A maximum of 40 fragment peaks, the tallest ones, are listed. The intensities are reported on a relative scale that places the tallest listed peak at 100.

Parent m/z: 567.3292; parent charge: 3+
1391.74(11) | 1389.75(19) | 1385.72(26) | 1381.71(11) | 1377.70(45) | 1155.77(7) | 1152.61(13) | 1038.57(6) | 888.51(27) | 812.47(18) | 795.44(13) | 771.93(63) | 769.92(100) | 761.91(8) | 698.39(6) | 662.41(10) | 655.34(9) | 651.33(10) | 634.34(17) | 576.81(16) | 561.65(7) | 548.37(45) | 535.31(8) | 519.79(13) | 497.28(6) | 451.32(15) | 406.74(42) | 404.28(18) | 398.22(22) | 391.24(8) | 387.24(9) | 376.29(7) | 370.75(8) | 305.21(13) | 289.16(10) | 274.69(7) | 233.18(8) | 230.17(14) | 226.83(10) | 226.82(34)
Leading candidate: (+304.21)-VHRDPENPK(+304.21) (99%)
PTMs: a TMTpro tag on the N-terminus and a TMTpro tag on K9
Elemental formula: C62[13C]14H124N18[15N]4O21
Theoretical neutral mass: 1698.9662 Da
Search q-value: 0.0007
Taxon: Bdellovibrio bacteriovorus
Measured neutral mass: 1698.966 Da
Fragment annotation:
- 274.69: y2^2
- 305.21: tag ion
- 376.29: a1
- 398.22: b4-NH3^2
- 404.28: b1
- 406.74: b4^2
- 451.32: y1
- 519.79: b6^2
- 548.37: y2
- 561.65: precursor-NH3^3
- 576.81: b7^2
- 662.41: y3
- 795.44: b4-NH3
- 812.47: b4
- 888.51: y5
- 1038.57: b6
- 1152.61: b7

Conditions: Sample source (organism): Bdellovibrio bacteriovorus HD100. Conditions of this sample: strain: HD100 and K-12 MG1655; material: cell pellet; genotype: wild type; medium: Ca/HEPES buffer. Proteins were digested with trypsin. The experiment used Orbitrap Fusion Lumos as its mass spectrometer.